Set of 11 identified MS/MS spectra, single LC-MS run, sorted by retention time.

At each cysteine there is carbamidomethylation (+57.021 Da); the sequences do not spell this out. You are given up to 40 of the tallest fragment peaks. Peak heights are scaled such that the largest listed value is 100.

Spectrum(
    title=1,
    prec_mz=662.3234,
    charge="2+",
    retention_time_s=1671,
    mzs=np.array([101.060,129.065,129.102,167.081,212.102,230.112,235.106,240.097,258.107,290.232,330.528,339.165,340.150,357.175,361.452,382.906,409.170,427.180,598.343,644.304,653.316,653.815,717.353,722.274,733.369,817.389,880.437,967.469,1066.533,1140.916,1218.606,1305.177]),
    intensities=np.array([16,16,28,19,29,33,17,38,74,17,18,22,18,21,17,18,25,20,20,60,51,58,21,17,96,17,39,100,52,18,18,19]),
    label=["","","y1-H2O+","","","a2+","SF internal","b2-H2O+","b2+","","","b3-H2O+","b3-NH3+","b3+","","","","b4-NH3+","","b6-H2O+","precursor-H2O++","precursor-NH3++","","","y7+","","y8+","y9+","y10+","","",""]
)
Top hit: QEVSFAPTETSK
Match confidence: high
PTMs: none; Formula: C57H90N14O22; Neutral mass: 1322.632 Da

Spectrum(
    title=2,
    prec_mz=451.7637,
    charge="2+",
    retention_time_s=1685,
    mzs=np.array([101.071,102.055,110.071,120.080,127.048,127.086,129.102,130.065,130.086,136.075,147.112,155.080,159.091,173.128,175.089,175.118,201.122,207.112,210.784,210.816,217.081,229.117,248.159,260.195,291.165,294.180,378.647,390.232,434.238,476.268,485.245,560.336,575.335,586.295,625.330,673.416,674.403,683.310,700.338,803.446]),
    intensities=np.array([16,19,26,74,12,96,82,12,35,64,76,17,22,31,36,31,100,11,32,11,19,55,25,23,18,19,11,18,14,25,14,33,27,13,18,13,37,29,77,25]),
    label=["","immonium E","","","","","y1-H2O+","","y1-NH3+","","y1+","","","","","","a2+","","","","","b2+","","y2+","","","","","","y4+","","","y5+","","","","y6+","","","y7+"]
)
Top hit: VEVVSELK
Match confidence: very high
PTMs: none; Formula: C40H71N9O14; Neutral mass: 901.513 Da

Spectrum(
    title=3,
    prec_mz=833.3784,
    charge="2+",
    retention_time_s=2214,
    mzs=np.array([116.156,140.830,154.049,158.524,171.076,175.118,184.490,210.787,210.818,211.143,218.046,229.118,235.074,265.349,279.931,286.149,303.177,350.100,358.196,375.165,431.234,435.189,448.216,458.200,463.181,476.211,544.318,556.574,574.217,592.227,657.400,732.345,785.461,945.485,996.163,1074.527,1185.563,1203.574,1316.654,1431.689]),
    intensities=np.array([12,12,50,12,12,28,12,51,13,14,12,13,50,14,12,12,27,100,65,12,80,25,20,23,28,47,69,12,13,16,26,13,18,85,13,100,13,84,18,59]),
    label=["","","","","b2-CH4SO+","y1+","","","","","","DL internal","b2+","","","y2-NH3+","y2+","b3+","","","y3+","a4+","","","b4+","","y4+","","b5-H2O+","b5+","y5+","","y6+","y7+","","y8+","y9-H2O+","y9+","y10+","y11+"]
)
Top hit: SM[Oxidation]DLEECQIIQQR
Match confidence: very high
PTMs: oxidation on M2; Formula: C66H112N20O26S2; Neutral mass: 1664.742 Da

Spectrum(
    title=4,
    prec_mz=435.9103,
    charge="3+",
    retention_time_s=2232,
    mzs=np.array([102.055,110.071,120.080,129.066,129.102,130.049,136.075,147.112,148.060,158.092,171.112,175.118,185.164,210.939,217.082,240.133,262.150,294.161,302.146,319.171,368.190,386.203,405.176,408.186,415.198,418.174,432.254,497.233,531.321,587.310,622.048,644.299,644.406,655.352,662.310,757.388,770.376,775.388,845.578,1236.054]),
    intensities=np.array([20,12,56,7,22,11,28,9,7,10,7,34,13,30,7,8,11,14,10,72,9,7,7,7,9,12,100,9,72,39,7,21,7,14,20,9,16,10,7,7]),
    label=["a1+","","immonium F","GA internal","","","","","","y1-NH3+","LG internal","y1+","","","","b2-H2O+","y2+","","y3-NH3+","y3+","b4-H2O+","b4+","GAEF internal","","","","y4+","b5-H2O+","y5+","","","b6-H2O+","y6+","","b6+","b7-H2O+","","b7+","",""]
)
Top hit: EKGAEFIVLGSR
Match confidence: very high
PTMs: none; Formula: C58H96N16O18; Neutral mass: 1304.709 Da

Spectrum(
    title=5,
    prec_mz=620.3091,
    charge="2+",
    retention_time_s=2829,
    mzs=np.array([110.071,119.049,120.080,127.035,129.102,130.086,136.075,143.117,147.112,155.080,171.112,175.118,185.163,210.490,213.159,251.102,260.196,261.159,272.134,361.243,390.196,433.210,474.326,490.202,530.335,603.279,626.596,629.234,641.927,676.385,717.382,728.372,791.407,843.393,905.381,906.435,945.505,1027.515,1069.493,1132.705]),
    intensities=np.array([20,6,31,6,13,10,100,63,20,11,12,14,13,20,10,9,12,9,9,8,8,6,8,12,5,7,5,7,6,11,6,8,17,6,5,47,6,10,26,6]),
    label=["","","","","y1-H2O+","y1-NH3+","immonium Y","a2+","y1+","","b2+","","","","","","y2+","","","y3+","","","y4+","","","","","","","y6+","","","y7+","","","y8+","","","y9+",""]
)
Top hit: GLYDDSDLTLK
Match confidence: very high
PTMs: none; Formula: C54H86N12O21; Neutral mass: 1238.604 Da

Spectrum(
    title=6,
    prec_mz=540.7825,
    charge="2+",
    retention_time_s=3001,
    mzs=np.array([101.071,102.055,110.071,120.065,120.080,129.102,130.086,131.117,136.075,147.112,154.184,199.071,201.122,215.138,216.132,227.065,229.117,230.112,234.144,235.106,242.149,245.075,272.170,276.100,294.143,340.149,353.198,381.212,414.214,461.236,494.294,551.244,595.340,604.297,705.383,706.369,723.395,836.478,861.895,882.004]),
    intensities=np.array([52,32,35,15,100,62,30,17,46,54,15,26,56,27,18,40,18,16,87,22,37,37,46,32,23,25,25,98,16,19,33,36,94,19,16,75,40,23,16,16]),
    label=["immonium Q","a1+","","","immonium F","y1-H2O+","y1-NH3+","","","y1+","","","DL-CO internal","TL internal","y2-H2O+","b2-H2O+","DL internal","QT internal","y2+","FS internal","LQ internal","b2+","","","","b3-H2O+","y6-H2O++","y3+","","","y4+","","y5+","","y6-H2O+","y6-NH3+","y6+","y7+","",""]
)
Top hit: EDLQTLFSK
Match confidence: very high
PTMs: none; Formula: C48H77N11O17; Neutral mass: 1079.550 Da

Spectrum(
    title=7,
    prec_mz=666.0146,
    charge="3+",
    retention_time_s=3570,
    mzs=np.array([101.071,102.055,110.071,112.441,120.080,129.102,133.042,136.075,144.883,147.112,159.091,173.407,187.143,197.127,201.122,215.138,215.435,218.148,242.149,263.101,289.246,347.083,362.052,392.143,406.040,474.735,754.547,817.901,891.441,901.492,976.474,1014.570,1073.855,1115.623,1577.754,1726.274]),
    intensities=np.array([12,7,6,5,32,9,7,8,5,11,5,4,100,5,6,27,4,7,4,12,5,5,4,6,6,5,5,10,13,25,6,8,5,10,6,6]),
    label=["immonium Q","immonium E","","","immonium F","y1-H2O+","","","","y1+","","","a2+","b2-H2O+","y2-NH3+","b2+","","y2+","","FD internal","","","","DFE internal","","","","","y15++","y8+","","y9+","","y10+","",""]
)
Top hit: TLFDFEQTLPDKETLAK
Match confidence: high
PTMs: none; Formula: C91H142N20O30; Neutral mass: 1995.022 Da

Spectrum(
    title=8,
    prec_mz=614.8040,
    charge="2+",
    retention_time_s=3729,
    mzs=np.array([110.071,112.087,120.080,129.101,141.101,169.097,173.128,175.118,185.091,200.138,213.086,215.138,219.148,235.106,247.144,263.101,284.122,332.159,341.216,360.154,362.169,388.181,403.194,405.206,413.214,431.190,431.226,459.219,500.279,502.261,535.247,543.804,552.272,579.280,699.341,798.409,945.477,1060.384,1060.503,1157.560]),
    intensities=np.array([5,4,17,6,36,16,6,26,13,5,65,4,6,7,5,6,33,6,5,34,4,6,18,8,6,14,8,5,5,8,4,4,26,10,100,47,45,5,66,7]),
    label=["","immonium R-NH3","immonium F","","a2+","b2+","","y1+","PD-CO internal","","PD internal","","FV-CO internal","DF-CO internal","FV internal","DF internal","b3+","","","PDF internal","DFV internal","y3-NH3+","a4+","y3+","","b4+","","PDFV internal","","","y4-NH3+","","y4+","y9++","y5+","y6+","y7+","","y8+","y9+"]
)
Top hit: APDFVFFTER
Match confidence: very high
PTMs: none; Formula: C59H81N13O16; Neutral mass: 1227.593 Da

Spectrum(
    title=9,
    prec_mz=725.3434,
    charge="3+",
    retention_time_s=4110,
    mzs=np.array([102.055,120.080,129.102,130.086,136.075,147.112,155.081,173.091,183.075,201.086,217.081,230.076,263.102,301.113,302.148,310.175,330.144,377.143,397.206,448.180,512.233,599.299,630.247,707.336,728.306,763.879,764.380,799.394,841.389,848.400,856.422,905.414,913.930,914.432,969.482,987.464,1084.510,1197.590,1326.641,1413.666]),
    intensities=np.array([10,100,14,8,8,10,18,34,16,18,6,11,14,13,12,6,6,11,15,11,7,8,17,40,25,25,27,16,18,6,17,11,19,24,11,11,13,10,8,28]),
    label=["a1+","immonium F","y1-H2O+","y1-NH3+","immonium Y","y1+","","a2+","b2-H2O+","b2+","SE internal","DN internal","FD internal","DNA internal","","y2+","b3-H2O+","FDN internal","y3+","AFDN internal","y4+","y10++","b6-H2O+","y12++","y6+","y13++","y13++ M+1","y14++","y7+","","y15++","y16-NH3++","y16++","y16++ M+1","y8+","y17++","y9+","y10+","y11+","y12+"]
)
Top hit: EAFDNAISELDKLSEDSYK
Match confidence: very high
PTMs: none; Formula: C94H144N22O37; Neutral mass: 2173.008 Da

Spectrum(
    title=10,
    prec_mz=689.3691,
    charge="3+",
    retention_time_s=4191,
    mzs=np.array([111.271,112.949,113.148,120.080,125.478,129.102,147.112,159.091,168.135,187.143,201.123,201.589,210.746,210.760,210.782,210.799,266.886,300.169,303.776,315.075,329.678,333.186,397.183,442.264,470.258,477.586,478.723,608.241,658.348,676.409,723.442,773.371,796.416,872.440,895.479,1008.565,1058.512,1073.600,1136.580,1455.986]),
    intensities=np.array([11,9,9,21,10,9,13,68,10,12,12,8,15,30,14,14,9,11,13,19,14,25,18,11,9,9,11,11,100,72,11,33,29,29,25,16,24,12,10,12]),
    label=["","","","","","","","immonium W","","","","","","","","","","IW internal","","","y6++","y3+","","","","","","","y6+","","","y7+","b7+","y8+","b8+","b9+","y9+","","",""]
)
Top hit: NIKPEDVVIWVDPLDGTR
Match confidence: high
PTMs: none; Formula: C93H148N24O29; Neutral mass: 2065.085 Da

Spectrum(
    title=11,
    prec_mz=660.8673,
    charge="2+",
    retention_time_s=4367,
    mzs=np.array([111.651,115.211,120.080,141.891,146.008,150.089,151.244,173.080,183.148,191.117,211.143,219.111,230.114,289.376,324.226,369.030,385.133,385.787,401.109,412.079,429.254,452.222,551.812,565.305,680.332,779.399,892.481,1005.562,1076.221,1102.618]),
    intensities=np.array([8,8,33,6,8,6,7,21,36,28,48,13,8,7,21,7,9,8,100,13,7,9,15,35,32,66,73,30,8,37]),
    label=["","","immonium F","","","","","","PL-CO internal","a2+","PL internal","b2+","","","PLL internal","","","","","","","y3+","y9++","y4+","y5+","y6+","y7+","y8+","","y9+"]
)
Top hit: AFPLLVDLYNR
Match confidence: very high
PTMs: none; Formula: C63H97N15O16; Neutral mass: 1319.720 Da

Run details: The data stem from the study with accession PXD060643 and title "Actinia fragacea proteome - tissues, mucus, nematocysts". The biological material was derived from Actinia fragacea. Experimental condition: extract: SDT buffer protein extract, trypsin digest. Enzyme: trypsin. MS instrument: Q Exactive HF.